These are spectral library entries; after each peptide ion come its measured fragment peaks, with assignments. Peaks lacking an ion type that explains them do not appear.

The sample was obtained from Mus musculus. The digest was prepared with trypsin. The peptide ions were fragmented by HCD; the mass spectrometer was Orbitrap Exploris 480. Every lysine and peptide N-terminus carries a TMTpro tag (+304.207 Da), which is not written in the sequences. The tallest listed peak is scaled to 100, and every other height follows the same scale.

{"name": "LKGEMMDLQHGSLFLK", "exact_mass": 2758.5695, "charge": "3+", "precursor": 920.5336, "masses": [1654.920, 1526.859, 1413.776, 1346.815, 1298.747, 1216.706, 1167.709, 1105.672, 1098.597, 1036.668, 1025.062, 1016.057, 968.612, 968.523, 959.516, 925.004, 914.530, 911.591, 896.495, 850.603, 827.964, 824.559, 763.934, 711.474, 707.392, 649.878, 584.358, 564.405, 553.339, 544.334, 518.837, 451.321, 425.804, 418.299, 395.204, 390.304, 305.214, 282.120, 195.088, 110.072], "heights": [18, 10, 32, 9, 6, 5, 6, 27, 7, 12, 9, 8, 61, 19, 15, 12, 6, 27, 15, 12, 57, 18, 37, 57, 100, 8, 9, 45, 20, 5, 14, 81, 5, 24, 7, 12, 25, 7, 13, 47], "assignment": ["b9", "b8", "b7", "y9", "b6", "y8-NH3", "b5", "y7", "b14(2+)", "b4", "b13(2+)", "b13-H2O(2+)", "y6", "b12(2+)", "b12-H2O(2+)", "b11(2+)", "p-H2O(3+)", "y5", "b10(2+)", "b2", "b9(2+)", "y4", "b8(2+)", "y3", "b7(2+)", "b6(2+)", "b5(2+)", "y2", "y7(2+)", "y7-H2O(2+)", "b4(2+)", "y1", "b2(2+)", "b1", "int HGSL", "a1", "cleaved tag", "int HGS", "int HG", "imm(H)"]}
ID confidence: very high, 99%

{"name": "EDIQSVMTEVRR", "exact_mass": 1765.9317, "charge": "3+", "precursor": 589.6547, "masses": [1088.554, 977.523, 960.495, 890.495, 877.462, 872.486, 859.451, 791.422, 790.430, 774.395, 762.435, 667.350, 662.370, 660.381, 643.354, 609.836, 549.286, 434.258, 430.289, 413.263, 396.214, 305.215, 215.648, 175.119, 158.093, 112.088, 101.072], "heights": [10, 13, 18, 8, 18, 16, 17, 24, 13, 26, 9, 8, 44, 13, 18, 54, 100, 12, 9, 8, 9, 12, 9, 90, 13, 16, 18], "assignment": ["y9-NH3", "y8", "y8-NH3", "y7", "b5", "y7-H2O", "b5-H2O", "y6", "b4", "y6-NH3", "a4", "y11(2+)", "b3", "y5", "y5-NH3", "y10(2+)", "b2", "b1", "y3", "y3-NH3", "y6(2+)", "cleaved tag", "y3(2+)", "y1", "y1-NH3", "imm(R-NH3)", "imm(Q)"]}
ID confidence: very high, 99%